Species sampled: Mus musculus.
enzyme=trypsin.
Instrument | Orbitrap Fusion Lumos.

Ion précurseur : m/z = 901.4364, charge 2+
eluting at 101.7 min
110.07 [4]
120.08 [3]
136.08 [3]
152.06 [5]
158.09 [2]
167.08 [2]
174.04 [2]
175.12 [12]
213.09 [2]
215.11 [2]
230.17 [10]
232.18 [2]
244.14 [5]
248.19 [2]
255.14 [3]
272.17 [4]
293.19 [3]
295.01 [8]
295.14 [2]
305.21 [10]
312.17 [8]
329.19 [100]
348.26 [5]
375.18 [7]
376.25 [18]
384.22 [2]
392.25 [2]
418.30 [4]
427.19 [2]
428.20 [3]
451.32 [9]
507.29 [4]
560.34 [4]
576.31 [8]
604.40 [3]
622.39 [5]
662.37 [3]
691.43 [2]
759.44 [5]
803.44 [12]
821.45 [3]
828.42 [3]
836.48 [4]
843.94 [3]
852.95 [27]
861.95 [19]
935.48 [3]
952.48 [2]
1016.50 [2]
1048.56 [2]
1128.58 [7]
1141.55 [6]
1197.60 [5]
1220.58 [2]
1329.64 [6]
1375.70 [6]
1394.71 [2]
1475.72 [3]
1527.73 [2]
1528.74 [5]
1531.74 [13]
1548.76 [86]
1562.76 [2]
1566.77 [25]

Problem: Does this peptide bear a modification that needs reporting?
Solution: Yes, modified as follows: a TMTpro tag on the N-terminus and phosphorylation on S3.

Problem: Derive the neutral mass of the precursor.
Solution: The neutral mass is 1800.858 Da, from (m/z − 1.00728) × 2.

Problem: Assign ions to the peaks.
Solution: y1 at 175.12; y2 at 272.17; y3 at 329.19; y10 at 1128.58; b1 at 376.25; b2 at 507.29; y1-NH3 at 158.09; y2-NH3 at 255.14; y3-NH3 at 312.17; y4-NH3 at 427.19; y11-H3PO4 at 1197.60; b3-H3PO4 at 576.31; b5-H3PO4 at 803.44; b10-H3PO4 at 1375.70; a1 at 348.26; cleaved tag at 305.21

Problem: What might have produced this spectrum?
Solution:
#1 [+304.2071]-AMS[+79.9663]LNMLNVDGPR: confident

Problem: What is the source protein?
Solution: Kinesin light chain 3 (Klc3, Q91W40), residues 465 to 477.

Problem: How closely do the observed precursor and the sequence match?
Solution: Against the calculated m/z of 901.4367, the error is -0.3 ppm.

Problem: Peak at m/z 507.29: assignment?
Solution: Ion: b2. m/z: 507.29. Corresponds to the first 2 residues (AM), charge 1+.

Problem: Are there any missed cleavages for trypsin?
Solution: The peptide contains none.